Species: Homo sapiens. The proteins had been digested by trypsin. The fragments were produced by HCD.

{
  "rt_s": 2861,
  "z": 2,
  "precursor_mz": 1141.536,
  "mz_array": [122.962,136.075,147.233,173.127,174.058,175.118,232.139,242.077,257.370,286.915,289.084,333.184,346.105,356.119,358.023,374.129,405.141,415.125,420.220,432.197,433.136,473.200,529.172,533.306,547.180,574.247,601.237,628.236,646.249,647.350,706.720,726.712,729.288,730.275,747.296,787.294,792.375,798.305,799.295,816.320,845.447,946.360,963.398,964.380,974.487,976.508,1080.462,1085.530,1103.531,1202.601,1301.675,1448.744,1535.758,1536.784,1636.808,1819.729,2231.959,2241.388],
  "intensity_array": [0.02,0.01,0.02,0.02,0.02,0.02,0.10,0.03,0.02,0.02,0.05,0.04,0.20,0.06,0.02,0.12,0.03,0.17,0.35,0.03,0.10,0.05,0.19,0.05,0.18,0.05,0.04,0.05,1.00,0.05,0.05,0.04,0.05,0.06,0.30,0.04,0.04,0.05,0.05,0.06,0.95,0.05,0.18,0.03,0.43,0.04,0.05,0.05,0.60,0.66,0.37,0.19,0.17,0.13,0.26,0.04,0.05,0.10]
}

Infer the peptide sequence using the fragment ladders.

The precursor has m/z 1141.536 and charge 2+, which gives a neutral mass of 2281.057 Da.

The y series goes from the C-terminus, and its starting value is water plus a proton (19.018):
y1 175.118: +156.100 = R
y2 232.139: +57.021 = G
y3 333.184: +101.045 = T
y4 420.220: +87.036 = S
y5 533.306: +113.086 = L/I
y6 647.350: +114.044 = N
y8 845.447: +198.097 = tentatively P + T, order unknown
y9 974.487: +129.040 = E
y10 1103.531: +129.044 = E
y11 1202.601: +99.070 = V
y12 1301.675: +99.074 = V
y13 1448.744: +147.069 = F
y14 1535.758: +87.014 = S
y15 1636.808: +101.050 = T
Delta (MH+ - last y): 645.26 = a stretch of undetermined residues

b series (read from the N-terminus; start 1.007, a proton):
b1 174.058: +173.051 = M with the terminal +42.01
b2 289.084: +115.026 = D
b3 346.105: +57.021 = G
b4 433.136: +87.031 = S
b5 547.180: +114.044 = N
b6 646.249: +99.069 = V
b7 747.296: +101.047 = T
b ion 1080.462: +333.166 = tentatively F + W, order unknown

What the steps support is [Acetyl]-MDGSNVTSFVVEE{198.097}NLSTGR; they leave the rest open. L stands for leucine or isoleucine, which have the same mass.

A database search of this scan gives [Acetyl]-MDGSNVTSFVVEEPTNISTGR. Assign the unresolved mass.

The gap of 198.097 is PT, calculated 198.100.
Its calculated mass is 2281.053 Da, and the precursor gives 2281.057.

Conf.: almost certain
Peak labels:
| m/z | ion |
|---|---|
| 646.249 | b6 |
| 845.447 | y8 |
| 1202.601 | y11 |
| 1103.531 | y10 |
| 974.487 | y9 |
| 1301.675 | y12 |
| 420.220 | y4 |
| 747.296 | b7 |
| 1636.808 | y15 |
| 346.105 | b3 |
| 529.172 | b5-H2O |
| 1448.744 | y13 |
| 547.180 | b5 |
| 963.398 | b9-H2O |
| 1535.758 | y14 |
| 415.125 | b4-H2O |
| 374.129 | internal DGSN |
| 433.136 | b4 |
| 232.139 | y2 |
| 730.275 | b7-NH3 |
| 816.320 | b8-H2O |
| 647.350 | y6 |
| 628.236 | b6-H2O |
| 1085.530 | y10-H2O |
| 533.306 | y5 |
| 729.288 | b7-H2O |
| 1080.462 | b10 |
| 289.084 | b2 |
| 333.184 | y3 |
| 964.380 | b9-NH3 |
| 405.141 | a4 |
| 175.118 | y1 |
| 174.058 | b1 |